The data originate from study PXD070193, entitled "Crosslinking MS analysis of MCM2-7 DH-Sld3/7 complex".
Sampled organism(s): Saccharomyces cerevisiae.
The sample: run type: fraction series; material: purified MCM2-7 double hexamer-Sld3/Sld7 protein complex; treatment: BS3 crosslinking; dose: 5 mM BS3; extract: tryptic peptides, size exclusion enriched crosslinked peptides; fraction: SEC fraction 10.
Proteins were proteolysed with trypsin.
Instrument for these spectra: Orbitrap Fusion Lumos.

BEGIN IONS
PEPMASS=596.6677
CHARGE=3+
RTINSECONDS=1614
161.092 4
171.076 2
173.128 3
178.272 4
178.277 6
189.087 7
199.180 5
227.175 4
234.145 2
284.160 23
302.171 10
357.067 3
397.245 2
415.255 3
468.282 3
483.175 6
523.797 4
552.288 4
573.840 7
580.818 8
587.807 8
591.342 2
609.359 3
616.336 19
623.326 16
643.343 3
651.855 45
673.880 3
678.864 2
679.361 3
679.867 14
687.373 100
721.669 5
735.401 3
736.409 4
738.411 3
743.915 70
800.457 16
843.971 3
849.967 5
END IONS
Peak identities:
523.797 → y9^2
580.818 → y10^2
616.336 → y11^2
651.855 → y12^2
687.373 → y13^2
743.915 → y14^2
800.457 → y15^2
843.971 → y16^2
189.087 → b2
302.171 → b3
415.255 → b4
643.343 → y12-NH3^2
678.864 → y13-NH3^2
735.401 → y14-NH3^2
171.076 → b2-H2O
284.160 → b3-H2O
397.245 → b4-H2O
468.282 → b5-H2O
161.092 → a2
199.180 → int. IL-CO
227.175 → int. IL
679.361 → y13-NH3^2 isotope
What it could be:
1) TSILAAANPVGGRYNRK 0.99
Elemental formula: C77H130N26O23
Precursor error: +0.6 ppm
Matched intensity: 78%
Backbone bonds with an ion: 8 of 16
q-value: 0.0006
Source protein: DNA replication licensing factor MCM6 (MCM6, P53091)
Residues: 676-692
Taxon: Saccharomyces cerevisiae
Precursor neutral mass: 1786.981 Da